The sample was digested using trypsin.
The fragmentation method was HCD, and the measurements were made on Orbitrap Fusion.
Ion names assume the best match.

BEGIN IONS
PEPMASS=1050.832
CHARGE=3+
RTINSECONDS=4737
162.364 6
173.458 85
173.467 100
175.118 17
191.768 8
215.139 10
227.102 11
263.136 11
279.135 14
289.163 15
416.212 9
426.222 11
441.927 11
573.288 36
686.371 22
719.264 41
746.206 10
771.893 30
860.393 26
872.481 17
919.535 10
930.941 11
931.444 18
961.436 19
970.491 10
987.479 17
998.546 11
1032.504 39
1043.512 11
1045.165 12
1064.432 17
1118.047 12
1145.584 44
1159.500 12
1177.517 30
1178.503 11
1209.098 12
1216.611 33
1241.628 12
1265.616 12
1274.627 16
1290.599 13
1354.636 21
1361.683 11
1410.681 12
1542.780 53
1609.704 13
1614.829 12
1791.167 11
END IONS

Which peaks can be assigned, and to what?
175.12 [y1] | 289.16 [y2] | 426.22 [y3] | 573.29 [y4] | 686.37 [y5] | 719.26 [b7] | 771.89 [y13++] | 930.94 [y16++] | 931.44 [y16++ isotope] | 987.48 [y17++] | 1032.50 [y8] | 1064.43 [b10] | 1145.58 [y9] | 1159.50 [b11-H2O] | 1177.52 [b11] | 1216.61 [y21++] | 1265.62 [y22-NH3++] | 1290.60 [b12] | 1410.68 [y24++] | 1542.78 [y13]

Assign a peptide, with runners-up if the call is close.
AN[Deamidated]GSLC[Carbamidomethyl]DPTFILSC[Carbamidomethyl]APSNVIC[Carbamidomethyl]SVIFHNR
Assignment confidence: 85%
Alternative assignments: other, probability 15%

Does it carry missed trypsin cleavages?
The peptide contains none.

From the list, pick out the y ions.
y1, y2, y3, y4, y5, y8, y9, y13, y16, y17, y21 and y24.

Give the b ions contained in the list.
b7, b10, b11 and b12.

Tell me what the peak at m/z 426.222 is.
m/z 426.222 is due to y3, that is, the last 3 residues (HNR), charge 1+.